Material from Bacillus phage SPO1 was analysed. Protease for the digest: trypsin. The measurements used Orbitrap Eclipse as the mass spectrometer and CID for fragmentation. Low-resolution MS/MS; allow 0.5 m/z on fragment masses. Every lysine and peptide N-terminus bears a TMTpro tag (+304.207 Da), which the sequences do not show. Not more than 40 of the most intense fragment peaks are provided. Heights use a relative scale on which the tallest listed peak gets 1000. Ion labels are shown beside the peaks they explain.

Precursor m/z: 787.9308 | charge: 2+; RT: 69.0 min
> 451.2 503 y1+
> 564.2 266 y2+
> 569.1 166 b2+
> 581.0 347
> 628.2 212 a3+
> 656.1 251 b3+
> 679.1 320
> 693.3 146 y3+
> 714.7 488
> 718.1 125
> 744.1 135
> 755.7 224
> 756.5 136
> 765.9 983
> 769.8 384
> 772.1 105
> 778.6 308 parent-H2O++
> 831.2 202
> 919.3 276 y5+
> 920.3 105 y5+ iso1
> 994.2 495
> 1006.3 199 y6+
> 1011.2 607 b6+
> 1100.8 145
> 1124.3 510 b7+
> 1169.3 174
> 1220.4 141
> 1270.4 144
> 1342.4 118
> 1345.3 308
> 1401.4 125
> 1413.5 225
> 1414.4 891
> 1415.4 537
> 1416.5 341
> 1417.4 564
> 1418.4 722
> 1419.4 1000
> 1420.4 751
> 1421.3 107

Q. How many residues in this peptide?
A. Length: 8 residues.

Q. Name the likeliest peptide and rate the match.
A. TM(diox)SPEELK
Match confidence: 90%